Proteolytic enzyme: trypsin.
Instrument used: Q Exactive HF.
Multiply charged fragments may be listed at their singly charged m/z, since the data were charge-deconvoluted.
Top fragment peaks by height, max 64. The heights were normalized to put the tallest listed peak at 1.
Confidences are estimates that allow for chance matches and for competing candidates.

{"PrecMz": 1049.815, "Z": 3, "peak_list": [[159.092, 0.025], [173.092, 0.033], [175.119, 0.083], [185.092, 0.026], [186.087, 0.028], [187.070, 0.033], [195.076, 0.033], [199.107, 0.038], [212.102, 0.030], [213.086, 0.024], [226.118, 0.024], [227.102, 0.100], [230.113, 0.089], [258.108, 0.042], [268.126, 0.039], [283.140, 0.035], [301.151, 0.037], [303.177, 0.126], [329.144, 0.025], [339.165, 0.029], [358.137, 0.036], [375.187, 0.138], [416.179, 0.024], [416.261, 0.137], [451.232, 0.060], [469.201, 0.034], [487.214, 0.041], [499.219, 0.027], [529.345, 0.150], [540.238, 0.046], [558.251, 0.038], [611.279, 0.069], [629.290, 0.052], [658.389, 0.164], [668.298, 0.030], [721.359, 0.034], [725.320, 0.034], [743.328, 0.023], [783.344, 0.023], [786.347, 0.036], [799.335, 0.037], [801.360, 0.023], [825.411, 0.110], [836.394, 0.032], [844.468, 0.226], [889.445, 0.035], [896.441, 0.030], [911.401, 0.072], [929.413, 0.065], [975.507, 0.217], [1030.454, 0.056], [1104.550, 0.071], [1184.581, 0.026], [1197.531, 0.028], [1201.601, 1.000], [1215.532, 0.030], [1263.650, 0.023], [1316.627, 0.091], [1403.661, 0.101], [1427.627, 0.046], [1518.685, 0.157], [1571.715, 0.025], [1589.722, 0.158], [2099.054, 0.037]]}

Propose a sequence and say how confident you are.
TQAGEAAGGWTGQETLADSDPEMWELLQR
Confidence: 99%

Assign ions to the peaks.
[(159.092, "W immonium"), (175.119, "y1"), (186.087, "internal-GQ"), (187.070, "internal-GE"), (199.107, "internal-PE-CO"), (212.102, "b2-H2O"), (213.086, "b2-NH3"), (227.102, "internal-PE"), (230.113, "b2"), (258.108, "internal-QE"), (283.140, "b3-H2O"), (301.151, "b3"), (303.177, "y2"), (329.144, "internal-AGEA"), (416.179, "internal-TGQE"), (416.261, "y3"), (469.201, "b5-H2O"), (487.214, "b5"), (529.345, "y4"), (540.238, "b6-H2O"), (558.251, "b6"), (611.279, "b7-H2O"), (629.290, "b7"), (658.389, "y5"), (668.298, "b8-H2O"), (725.320, "b9-H2O"), (743.328, "b9"), (786.347, "internal-PEMWEL"), (844.468, "y6"), (911.401, "b10-H2O"), (929.413, "b10"), (975.507, "y7"), (1030.454, "b11"), (1104.550, "y8"), (1184.581, "y9-NH3"), (1197.531, "b13-H2O"), (1201.601, "y9"), (1215.532, "b13"), (1316.627, "y10"), (1403.661, "y11"), (1427.627, "b15-H2O"), (1518.685, "y12"), (1571.715, "y13-H2O"), (1589.722, "y13")]

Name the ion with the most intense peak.
m/z 1201.601 = y9; the last 9 residues (PEMWELLQR), charge 1+.